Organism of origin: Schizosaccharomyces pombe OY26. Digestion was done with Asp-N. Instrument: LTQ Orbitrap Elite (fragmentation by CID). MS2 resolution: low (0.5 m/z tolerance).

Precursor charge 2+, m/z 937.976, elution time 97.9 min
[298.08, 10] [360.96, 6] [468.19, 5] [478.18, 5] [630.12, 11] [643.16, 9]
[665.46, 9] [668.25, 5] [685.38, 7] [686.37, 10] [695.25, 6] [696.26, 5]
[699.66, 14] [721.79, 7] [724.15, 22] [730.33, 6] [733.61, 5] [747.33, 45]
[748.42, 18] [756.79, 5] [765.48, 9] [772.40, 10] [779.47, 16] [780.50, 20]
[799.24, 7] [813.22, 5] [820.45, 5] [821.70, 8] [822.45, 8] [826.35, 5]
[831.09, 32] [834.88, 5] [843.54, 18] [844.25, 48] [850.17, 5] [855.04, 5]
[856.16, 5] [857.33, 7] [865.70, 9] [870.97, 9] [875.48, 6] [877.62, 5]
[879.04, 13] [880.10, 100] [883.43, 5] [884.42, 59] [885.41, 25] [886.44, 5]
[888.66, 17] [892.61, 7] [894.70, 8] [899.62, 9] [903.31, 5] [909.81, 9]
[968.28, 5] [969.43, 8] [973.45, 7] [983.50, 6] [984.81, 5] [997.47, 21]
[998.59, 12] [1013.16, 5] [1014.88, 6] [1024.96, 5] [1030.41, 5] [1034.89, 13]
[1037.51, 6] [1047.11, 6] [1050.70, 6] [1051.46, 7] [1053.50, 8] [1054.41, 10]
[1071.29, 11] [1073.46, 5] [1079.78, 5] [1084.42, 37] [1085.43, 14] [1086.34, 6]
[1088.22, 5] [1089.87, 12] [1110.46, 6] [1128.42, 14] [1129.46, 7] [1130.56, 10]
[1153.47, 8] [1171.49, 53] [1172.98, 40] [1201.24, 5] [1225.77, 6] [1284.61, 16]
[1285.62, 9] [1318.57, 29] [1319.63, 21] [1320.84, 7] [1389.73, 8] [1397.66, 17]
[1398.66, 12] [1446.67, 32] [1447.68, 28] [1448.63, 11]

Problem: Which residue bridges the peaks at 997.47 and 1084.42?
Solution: Delta = 86.95; match: serine (S) (residue mass 87.03).

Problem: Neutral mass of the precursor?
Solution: Applying (m/z − 1.00728) × 2 yields 1873.937 Da.

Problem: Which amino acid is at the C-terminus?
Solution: Valine, V.

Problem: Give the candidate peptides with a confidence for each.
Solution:
* DVTIGAFSSLHRIC(+57.02)EAV [firm, 99%]

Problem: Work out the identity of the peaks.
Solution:
mz,ion
298.08,b_3-H2O
468.19,b_5-H2O
478.18,y_4
686.37,b_7-H2O or y_12-H2O^2+
695.25,y_12^2+
730.33,y_6-NH3
747.33,y_6
748.42,y_6 M+1
779.47,b_14^2+
780.50,y_14^2+
831.09,y_15^2+
884.42,y_7
885.41,y_7 M+1
973.45,b_10-H2O
997.47,y_8
998.59,y_8 M+1
1084.42,y_9
1085.43,y_9 M+1
1110.46,b_11-H2O
1128.42,b_11
1129.46,b_11 M+1
1153.47,y_10-H2O
1171.49,y_10
1284.61,b_12
1285.62,b_12 M+1
1318.57,y_11
1319.63,y_11 M+1
1389.73,y_12
1397.66,b_13
1398.66,b_13 M+1
1446.67,y_13
1447.68,y_13 M+1

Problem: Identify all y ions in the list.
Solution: y4, y6, y7, y8, y9, y10, y11, y12, y13, y14 and y15.

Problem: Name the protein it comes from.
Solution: ATP-dependent 6-phosphofructokinase (pfk1, O42938), residues 352 to 368.